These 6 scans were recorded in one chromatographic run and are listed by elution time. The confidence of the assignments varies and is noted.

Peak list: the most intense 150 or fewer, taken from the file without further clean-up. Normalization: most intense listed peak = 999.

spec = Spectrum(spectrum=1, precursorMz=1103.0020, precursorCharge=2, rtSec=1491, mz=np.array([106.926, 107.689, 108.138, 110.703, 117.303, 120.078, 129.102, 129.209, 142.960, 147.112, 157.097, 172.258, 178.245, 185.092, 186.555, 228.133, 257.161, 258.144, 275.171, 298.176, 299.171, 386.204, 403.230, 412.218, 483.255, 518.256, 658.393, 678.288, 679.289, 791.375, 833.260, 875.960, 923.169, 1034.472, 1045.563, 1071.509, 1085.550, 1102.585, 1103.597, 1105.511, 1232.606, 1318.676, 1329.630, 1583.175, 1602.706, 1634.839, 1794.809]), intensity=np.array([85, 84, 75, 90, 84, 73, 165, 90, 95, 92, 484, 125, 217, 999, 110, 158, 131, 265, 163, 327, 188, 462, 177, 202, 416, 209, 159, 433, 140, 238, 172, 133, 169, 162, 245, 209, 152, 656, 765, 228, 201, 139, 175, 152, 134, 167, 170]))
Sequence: [Delta:H(2)C(2)]-SALNANDM[Oxidation]NKANQLC[Carbamidomethyl]DQQK
Estimated confidence: probable, 90%
Mass error: -2.5 ppm; Bond coverage: 11 of 18; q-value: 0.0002; Measured neutral mass: 2203.989 Da
Identified fragments: 129.102 y1-H2O, 147.112 y1, 157.097 a2, 185.092 b2, 228.133 LN internal, 257.161 y2-H2O, 258.144 y2-NH3, 275.171 y2, 298.176 b3, 299.171 ALN internal, 386.204 y3-NH3, 403.230 y3, 412.218 b4, 483.255 b5, 518.256 y4, 678.288 y5, 679.289 y5 M+1, 791.375 y6, 1232.606 y10, 1329.630 y11-NH3

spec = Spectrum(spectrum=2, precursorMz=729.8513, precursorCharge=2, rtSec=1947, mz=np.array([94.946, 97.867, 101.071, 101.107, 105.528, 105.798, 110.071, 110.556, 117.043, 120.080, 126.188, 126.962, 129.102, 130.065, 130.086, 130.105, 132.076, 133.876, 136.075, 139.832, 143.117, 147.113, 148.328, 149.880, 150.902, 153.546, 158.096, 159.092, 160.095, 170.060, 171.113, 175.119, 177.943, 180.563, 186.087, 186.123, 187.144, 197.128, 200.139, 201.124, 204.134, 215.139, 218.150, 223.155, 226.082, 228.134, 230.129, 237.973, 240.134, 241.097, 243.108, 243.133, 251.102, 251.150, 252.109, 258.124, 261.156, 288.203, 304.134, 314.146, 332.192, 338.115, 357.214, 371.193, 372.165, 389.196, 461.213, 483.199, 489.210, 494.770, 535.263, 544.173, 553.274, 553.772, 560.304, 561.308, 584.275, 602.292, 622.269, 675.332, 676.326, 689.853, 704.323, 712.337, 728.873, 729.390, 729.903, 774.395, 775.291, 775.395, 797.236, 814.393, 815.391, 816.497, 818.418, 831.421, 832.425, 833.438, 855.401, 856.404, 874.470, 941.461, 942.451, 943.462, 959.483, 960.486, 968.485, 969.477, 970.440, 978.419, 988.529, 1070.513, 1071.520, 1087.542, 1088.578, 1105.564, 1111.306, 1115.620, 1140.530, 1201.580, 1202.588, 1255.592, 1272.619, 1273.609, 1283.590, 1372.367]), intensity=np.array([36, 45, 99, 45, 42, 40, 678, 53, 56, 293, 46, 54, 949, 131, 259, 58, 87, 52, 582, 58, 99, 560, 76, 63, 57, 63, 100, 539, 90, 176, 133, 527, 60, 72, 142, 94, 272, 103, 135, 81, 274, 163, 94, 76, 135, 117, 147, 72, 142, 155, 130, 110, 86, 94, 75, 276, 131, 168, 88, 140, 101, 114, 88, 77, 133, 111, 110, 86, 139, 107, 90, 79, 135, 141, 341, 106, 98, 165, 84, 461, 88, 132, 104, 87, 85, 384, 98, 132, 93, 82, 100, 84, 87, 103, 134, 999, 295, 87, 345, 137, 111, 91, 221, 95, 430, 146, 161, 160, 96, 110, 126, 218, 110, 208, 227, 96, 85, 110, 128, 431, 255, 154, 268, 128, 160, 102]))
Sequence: WANQQGVDE[Methyl]EIR
Estimated confidence: uncertain, 45%
Runners-up: WANQQGVDEE[Methyl]IR (uncertain, 45%)
The peaks do not settle the modification site.
Measured neutral mass: 1457.688 Da
Identified fragments under the best match: 101.071 imm. Q, 159.092 imm. W, 160.095 imm. W M+1, 175.119 y1, 230.129 a2, 258.124 b2, 288.203 y2, 314.146 ANQ internal, 372.165 b3, 483.199 b4-NH3, 535.263 y9-H2O^2, 560.304 y4, 561.308 y4 M+1, 675.332 y5, 774.395 y6, 775.395 y6 M+1, 814.393 y7-NH3, 815.391 y7-NH3 M+1, 831.421 y7, 832.425 y7 M+1, 941.461 y8-H2O, 942.451 y8-NH3, 943.462 y8-NH3 M+1, 959.483 y8, 960.486 y8 M+1, 1070.513 y9-NH3, 1071.520 y9-NH3 M+1, 1087.542 y9, 1201.580 y10, 1202.588 y10 M+1, 1255.592 y11-NH3, 1272.619 y11

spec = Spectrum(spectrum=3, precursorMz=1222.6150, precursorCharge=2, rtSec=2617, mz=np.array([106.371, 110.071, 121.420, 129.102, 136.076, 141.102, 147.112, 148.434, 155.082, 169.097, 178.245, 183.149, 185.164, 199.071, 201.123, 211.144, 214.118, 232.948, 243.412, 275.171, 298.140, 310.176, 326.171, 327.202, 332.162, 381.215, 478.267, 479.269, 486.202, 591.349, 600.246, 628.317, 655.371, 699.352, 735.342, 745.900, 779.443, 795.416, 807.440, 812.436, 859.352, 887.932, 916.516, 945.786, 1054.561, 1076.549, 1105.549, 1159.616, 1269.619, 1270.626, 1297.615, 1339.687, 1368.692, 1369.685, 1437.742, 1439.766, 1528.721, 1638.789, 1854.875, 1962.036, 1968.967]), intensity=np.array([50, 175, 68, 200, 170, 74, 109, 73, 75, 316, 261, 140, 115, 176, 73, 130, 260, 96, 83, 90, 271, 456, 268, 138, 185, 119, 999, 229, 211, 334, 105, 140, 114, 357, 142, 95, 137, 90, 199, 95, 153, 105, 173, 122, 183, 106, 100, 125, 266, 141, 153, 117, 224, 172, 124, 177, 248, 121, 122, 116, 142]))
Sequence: VNIE[Methyl]SLHGGQGYVC[Carbamidomethyl]PIDLPAYK
Estimated confidence: probable, 85%
Mass error: -2.1 ppm; Bond coverage: 12 of 21; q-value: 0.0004; Measured neutral mass: 2443.215 Da
Identified fragments: 110.071 imm. H, 129.102 y1-H2O, 136.076 imm. Y, 141.102 PA-CO internal, 147.112 y1, 169.097 PA internal, 183.149 PI-CO internal, 201.123 SL internal, 211.144 PI internal, 214.118 b2, 310.176 y2, 326.171 PID internal, 327.202 b3, 332.162 PAY internal, 381.215 y3, 478.267 y4, 479.269 y4 M+1, 486.202 C[Carbamidomethyl]PID internal, 591.349 y5, 779.443 a7, 807.440 b7, 887.932 y16^2, 916.516 y8, 1076.549 y9, 1269.619 b12, 1270.626 b12 M+1, 1368.692 b13, 1369.685 b13 M+1, 1528.721 b14

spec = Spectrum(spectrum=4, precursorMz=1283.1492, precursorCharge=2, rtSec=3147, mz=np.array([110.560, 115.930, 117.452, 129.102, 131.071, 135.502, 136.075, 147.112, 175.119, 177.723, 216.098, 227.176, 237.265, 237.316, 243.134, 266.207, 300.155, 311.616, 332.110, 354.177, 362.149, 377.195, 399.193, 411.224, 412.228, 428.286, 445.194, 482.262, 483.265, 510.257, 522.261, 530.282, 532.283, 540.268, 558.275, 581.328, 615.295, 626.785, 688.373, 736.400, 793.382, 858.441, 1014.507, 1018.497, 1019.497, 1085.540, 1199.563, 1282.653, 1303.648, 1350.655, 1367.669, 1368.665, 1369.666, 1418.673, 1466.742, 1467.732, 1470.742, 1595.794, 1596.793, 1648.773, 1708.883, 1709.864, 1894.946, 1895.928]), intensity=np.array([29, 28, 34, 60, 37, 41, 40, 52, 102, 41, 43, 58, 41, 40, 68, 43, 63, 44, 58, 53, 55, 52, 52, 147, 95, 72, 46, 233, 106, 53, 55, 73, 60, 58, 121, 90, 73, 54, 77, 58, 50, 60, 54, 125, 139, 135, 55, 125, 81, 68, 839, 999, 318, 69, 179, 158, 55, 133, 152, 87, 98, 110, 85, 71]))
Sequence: IESDLLGELQ[Deamidated]VPANAYYGVQTQR
Estimated confidence: secure, 99%
Mass error: +3.1 ppm; Bond coverage: 14 of 22; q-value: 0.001; Measured neutral mass: 2564.284 Da
Identified fragments: 136.075 imm. Y, 175.119 y1, 243.134 b2, 300.155 LGE internal, 332.110 ESD internal, 354.177 PANA internal, 445.194 b4, 530.282 a5, 532.283 y4, 540.268 b5-H2O, 558.275 b5, 688.373 y6, 1014.507 y8, 1085.540 y9, 1199.563 y10, 1350.655 y12-NH3, 1367.669 y12, 1368.665 y12 M+1, 1369.666 y12 M+2, 1466.742 y13, 1595.794 y14, 1596.793 y14 M+1, 1708.883 y15, 1894.946 y17

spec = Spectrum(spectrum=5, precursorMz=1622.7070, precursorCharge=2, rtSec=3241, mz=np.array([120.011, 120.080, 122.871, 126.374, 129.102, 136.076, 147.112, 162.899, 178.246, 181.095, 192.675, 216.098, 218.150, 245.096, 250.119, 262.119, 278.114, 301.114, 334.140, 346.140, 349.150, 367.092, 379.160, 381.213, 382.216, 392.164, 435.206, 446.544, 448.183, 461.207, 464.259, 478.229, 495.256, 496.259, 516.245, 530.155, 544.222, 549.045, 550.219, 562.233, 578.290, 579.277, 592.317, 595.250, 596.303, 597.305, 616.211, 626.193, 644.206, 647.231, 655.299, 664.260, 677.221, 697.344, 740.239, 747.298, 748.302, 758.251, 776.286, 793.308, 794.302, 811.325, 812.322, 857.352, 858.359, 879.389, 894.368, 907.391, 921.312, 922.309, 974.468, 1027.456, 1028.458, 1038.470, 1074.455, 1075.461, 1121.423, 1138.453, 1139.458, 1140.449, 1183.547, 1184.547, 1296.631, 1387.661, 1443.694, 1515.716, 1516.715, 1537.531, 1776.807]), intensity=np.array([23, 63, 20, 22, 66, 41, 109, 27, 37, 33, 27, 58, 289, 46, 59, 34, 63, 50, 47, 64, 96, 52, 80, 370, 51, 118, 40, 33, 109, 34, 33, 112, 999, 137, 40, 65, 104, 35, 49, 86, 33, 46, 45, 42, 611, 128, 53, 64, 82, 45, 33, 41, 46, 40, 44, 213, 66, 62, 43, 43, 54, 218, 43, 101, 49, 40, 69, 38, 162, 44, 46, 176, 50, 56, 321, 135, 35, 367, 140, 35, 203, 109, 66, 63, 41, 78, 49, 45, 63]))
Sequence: DTFGENFIGVGIHQFNQSDPM[Oxidation]FC[Trioxidation]TNYAK
Estimated confidence: favoured, 80%
Runners-up: DTFGENFIGVGIHQFNQSDP[Oxidation]MFC[Trioxidation]TNYAK (outside chance, 5%)
The peaks do not settle the modification site.
Measured neutral mass: 3243.399 Da
Identified fragments under the best match: 120.080 imm. F, 129.102 y1-H2O, 136.076 imm. Y, 147.112 y1, 216.098 QS internal, 218.150 y2, 245.096 PM[Oxidation] internal, 250.119 NY-CO internal, 262.119 NF internal, 278.114 NY internal, 301.114 GEN internal, 334.140 FGE internal, 346.140 b3-H2O, 349.150 NYA internal, 367.092 C[Trioxidation]TN internal, 379.160 TNY internal, 381.213 y3, 382.216 y3 M+1, 392.164 PM[Oxidation]F internal, 448.183 FGEN internal, 478.229 y4-NH3, 495.256 y4, 496.259 y4 M+1, 530.155 C[Trioxidation]TNY internal, 550.219 b5, 578.290 y5-H2O, 579.277 y5-NH3, 596.303 y5, 597.305 y5 M+1, 644.206 PM[Oxidation]FC[Trioxidation]T internal, 647.231 b6-NH3, 664.260 b6, 747.298 y6, 748.302 y6 M+1, 758.251 PM[Oxidation]FC[Trioxidation]TN internal, 793.308 b7-H2O, 794.302 b7-NH3, 811.325 b7, 812.322 b7 M+1, 894.368 y7, 907.391 b8-NH3, 1074.455 y9-CH4SO, 1075.461 y9-CH4SO M+1, 1121.423 y9-NH3, 1138.453 y9, 1139.458 y9 M+1, 1387.661 b13, 1515.716 b14, 1516.715 b14 M+1

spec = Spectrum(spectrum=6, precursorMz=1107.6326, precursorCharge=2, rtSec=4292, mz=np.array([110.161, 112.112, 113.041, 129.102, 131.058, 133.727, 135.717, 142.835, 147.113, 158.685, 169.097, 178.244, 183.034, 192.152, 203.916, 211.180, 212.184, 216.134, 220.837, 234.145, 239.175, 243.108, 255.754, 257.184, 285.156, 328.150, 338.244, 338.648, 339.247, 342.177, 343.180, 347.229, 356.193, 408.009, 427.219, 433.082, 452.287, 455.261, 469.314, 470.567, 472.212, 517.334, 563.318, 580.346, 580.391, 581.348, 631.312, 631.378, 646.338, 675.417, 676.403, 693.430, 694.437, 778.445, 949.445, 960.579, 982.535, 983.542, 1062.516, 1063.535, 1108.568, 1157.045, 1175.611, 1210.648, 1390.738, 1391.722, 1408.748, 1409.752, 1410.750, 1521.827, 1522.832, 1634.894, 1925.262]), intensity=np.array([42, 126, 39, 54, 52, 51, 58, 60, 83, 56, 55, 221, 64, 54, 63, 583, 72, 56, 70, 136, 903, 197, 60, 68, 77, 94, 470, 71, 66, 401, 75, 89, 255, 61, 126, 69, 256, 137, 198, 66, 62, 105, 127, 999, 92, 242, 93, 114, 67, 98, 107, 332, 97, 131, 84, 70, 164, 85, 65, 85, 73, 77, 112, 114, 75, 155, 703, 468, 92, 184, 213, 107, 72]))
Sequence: [Delta:H(2)C(2)]-VIVNQIIPTEVGFFNGIISK
Estimated confidence: favoured, 80%
Measured neutral mass: 2213.251 Da
Identified fragments: 129.102 y1-H2O, 147.113 y1, 211.180 a2, 212.184 a2 M+1, 216.134 y2-H2O, 234.145 y2, 239.175 b2, 243.108 NQ internal, 285.156 NGI internal, 328.150 PTE internal, 338.244 b3, 339.247 b3 M+1, 342.177 VNQ internal, 343.180 VNQ internal M+1, 347.229 y3, 356.193 NQI internal, 427.219 PTEV internal, 452.287 b4, 455.261 IVNQ internal, 517.334 y5, 563.318 b5-NH3, 580.346 b5, 581.348 b5 M+1, 631.312 PTEVGF internal, 631.378 y6, 675.417 b6-H2O, 676.403 b6-NH3, 693.430 b6, 694.437 b6 M+1, 778.445 y7, 982.535 y9, 983.542 y9 M+1, 1210.648 y11, 1390.738 y13-H2O, 1391.722 y13-NH3, 1408.748 y13, 1409.752 y13 M+1, 1410.750 y13 M+2, 1521.827 y14, 1522.832 y14 M+1

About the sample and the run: Organism: Prevotella intermedia ATCC 25611 = DSM 20706. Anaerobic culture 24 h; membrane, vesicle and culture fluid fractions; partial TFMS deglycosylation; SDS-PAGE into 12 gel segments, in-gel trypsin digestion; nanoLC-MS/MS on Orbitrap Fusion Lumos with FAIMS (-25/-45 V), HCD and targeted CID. Conditions of this sample: strain: ATCC 25611; medium: brain-heart infusion and tryptic soy broth with hemin, vitamin K and cysteine; time: 24 h growth. Protease for the digest: trypsin. The peptides were measured on Orbitrap Fusion Lumos.